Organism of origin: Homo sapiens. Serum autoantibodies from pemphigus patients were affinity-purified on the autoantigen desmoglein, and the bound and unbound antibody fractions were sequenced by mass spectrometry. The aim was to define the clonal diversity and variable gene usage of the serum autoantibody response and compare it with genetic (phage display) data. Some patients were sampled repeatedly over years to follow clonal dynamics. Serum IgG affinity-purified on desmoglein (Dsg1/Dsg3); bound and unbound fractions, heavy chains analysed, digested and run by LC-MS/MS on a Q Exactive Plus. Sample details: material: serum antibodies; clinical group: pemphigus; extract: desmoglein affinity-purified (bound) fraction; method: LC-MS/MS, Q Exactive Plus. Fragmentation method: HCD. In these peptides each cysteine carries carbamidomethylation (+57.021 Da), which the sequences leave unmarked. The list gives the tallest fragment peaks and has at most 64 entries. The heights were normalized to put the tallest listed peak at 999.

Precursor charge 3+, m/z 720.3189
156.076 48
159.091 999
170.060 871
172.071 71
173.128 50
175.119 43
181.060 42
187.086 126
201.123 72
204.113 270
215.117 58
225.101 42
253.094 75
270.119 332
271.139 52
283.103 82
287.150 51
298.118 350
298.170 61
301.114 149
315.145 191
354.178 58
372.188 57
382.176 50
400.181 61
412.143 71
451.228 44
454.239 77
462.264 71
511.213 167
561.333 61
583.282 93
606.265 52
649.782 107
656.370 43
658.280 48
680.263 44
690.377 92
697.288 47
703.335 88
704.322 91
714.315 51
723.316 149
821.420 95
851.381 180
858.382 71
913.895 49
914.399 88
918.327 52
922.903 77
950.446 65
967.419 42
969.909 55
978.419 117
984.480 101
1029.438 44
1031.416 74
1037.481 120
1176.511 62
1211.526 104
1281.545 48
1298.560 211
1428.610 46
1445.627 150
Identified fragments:
y2 +HN 270.119
y4 +AL 454.239
y5 +E 583.282
y7 +MH 851.381
y8 +V 950.446
y9 +S 1037.481
y15^2 858.382
y16^2 +Q(deam) 922.903
b2 +WQ 315.145
y2-NH3 253.094
y16-H2O^2 913.895
y16-NH3^2 914.399
y17-NH3^2 978.419
b2-NH3 298.118
a2 287.150
precursor-H2O^3 714.315
int. Q(deam)GN 301.114
int. HEAL 451.228
imm. W 159.091
First choice: WQQ(deam)GNIFSCSVMHEALHN (confidence 65%) / WQQGN(deam)IFSCSVMHEALHN (confidence 20%)
Localization is not certain.
Protein: Immunoglobulin heavy constant gamma 3 (IGHG3, P01860)
Organism: Homo sapiens
Precursor neutral mass: 2157.935 Da